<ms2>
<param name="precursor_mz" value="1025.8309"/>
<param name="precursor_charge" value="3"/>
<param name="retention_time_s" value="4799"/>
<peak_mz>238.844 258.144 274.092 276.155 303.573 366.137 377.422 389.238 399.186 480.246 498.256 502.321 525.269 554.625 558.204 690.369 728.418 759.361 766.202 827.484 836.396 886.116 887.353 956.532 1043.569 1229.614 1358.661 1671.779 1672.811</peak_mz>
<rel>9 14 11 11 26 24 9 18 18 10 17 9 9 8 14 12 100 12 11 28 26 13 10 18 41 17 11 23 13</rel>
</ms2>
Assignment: DTVTVNEVTASISSPSEEDASEVPELLEK
Conf.: 90%
Modified residues: none | Formula: C129H211N31O55 | Theoretical neutral mass: 3074.4667 Da | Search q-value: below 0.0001 | From protein: Lipopolysaccharide-responsive and beige-like anchor protein (LRBA, A0A3Q1MGD3) | Observed mass: 3074.471 Da | Order not fixed by the main ion series: D1-E7, V8-S14, P15-E17, D19-A20, P24-E25, E28-K29
Ion assignments: 258.14 y2-H2O, 276.16 y2, 389.24 y3, 399.19 b4-H2O, 498.26 b5-H2O, 502.32 y4, 558.20 internal PSEED, 728.42 y6, 759.36 b7, 827.48 y7, 836.40 y15(2+), 956.53 y8, 1043.57 y9, 1229.61 y11, 1358.66 y12, 1671.78 y15

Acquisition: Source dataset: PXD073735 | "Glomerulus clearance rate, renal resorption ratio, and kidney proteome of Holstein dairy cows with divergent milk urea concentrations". Organism(s): Bos taurus. The sample: strain: German Holstein; material: kidney cortex and medulla; medium: total mixed ration, 15% crude protein. Digestion: trypsin. Note that the instrument was Q Exactive HF.